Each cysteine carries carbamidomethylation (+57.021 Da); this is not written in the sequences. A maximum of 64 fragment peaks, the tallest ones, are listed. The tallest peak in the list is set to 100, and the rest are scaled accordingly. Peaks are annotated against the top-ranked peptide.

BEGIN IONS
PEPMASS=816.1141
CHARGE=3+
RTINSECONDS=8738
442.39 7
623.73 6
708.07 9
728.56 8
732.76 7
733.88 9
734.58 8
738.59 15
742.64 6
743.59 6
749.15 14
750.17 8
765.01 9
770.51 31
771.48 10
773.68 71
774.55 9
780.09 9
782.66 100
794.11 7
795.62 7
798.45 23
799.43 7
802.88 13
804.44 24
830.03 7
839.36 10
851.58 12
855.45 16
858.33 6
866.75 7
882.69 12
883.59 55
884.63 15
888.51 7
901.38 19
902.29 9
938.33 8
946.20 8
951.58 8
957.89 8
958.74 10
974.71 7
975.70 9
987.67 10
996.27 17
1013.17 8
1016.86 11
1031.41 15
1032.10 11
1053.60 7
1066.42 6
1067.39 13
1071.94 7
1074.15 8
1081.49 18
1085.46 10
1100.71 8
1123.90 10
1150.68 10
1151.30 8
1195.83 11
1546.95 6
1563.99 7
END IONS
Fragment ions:
mz,ion
738.59,y6
851.58,y7
1195.83,y10
1563.99,y14
782.66,y14^2+
839.36,y15^2+
770.51,b8
883.59,b9
798.45,b16^2+
1150.68,b22^2+
1546.95,y14-17
773.68,y14-18^2+
830.03,y15-18^2+
996.27,y19-18^2+
733.88,y13^2+ or b15^2+
855.45,b17^2+ or a9
1081.49,y9 or y21-18^2+
771.48,b8 isotope
884.63,b9 isotope
Suggested sequence: [Delta:H(2)C(2)]-LQGLGAGFIPGTLNTEIYDSIIK (35%)
Neutral mass: 2445.320 Da

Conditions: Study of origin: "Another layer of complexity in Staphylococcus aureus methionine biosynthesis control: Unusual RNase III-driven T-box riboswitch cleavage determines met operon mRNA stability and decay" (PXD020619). The sample was obtained from Staphylococcus aureus subsp. aureus str. Newman. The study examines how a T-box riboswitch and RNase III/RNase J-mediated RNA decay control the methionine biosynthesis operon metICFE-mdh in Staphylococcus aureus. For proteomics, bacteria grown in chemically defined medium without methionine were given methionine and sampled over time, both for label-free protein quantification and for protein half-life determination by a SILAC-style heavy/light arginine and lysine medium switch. The protein sample was treated with trypsin for digestion. Fragmented using CID. The fragment scans are low resolution (about ±0.5 m/z).